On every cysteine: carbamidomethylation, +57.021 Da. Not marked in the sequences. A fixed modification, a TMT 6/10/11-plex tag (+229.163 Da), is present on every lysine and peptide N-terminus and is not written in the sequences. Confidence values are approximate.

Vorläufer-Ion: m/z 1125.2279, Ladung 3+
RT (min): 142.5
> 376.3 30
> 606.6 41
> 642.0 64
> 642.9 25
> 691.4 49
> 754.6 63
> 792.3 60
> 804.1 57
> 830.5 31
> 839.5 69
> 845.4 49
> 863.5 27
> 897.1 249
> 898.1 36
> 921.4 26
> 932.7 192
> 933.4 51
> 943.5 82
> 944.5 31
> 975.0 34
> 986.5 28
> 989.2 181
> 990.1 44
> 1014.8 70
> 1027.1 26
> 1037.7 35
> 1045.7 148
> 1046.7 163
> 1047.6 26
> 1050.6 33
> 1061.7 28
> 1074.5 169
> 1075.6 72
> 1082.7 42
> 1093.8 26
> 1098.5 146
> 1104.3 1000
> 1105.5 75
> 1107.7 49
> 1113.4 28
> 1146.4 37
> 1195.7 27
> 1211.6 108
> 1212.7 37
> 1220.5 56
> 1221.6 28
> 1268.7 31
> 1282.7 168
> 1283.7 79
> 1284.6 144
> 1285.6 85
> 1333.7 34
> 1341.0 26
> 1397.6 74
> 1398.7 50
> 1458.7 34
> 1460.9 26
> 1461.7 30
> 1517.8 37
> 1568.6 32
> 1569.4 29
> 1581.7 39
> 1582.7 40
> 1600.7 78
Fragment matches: 691.4 = y5 | 1113.4 = y8 +QM[Oxidation]F | 1284.6 = y10 +GN | 1397.6 = y11 +L | 1581.7 = y13 +AI | 1046.7 = y18²⁺ | 943.5 = b6 | 1074.5 = b7 +M | 1211.6 = b8 +H | 1282.7 = b9 +A | 642.0 = b9²⁺ | 804.1 = b12²⁺ +PQV | 839.5 = b13²⁺ +A | 897.1 = b14²⁺ +D | 932.7 = b15²⁺ +A | 989.2 = b16²⁺ +I | 1045.7 = b17²⁺ +L | 1268.7 = b21²⁺ | 944.5 = b6 isotope | 1075.6 = b7 isotope | 1212.7 = b8 isotope | 1283.7 = b9 isotope | 1285.6 = y10 isotope | 1398.7 = y11 isotope | 1582.7 = y13 isotope
Proposed peptide: LLEMNLMHAPQVADAILGNQM[Oxidation]FTHYDR (prob. 99%)
Modifications: oxidation on M21; Organism: Homo sapiens; Neutral mass: 3372.662 Da; Residues whose order the peaks leave open: L1-L6, P10-V12, G18-N19, Q20-M21, T23-R27

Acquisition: Taxonomy: Homo sapiens. Experimental condition: fraction: 2. Proteolysis was carried out with trypsin. These are CID spectra acquired on Orbitrap Fusion Lumos. MS2 resolution: low (0.5 m/z tolerance).